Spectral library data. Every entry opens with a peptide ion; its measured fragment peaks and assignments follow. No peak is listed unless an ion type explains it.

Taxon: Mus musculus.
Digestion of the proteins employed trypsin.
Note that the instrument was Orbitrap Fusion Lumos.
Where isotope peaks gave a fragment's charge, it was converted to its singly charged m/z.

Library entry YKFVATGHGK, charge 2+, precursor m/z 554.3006
129.102(29%)(y(1)-H2O) 136.075(2%)(Imm-Y)
186.123(3%)(y(2)-H2O) 275.138(2%)(b(2)-NH3)
292.165(19%)(b(2)) 398.215(1%)(y(4))
439.233(5%)(b(3)) 499.262(4%)(y(5))
538.302(4%)(b(4)) 545.292(4%)(prec-H2O²⁺)
570.298(17%)(y(6)) 669.367(20%)(y(7))
798.423(6%)(y(8)-H2O) 816.434(80%)(y(8))
904.463(2%)(b(8)) 944.529(13%)(y(9))
1107.599(100%)(prec)
Posterior probability: 99%

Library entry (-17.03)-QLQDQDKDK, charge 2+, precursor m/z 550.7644
129.102(3%)(y(1)-H2O) 130.086(1%)(y(1)-NH3)
147.113(3%)(y(1)) 197.128(4%)(a(2))
225.123(2%)(b(2)) 262.139(3%)(y(2))
353.181(6%)(b(3)) 390.234(4%)(y(3))
429.700(2%)(y(7)-H2O²⁺) 468.208(3%)(b(4))
505.260(3%)(y(4)) 541.755(1%)(prec-H2O²⁺)
616.295(1%)(y(5)-NH3) 633.318(4%)(y(5))
730.338(1%)(y(6)-H2O) 748.345(10%)(y(6))
859.377(6%)(y(7)-NH3) 876.402(3%)(y(7))
954.412(5%)(b(8)) 1100.519(100%)(prec)
Posterior probability: 99%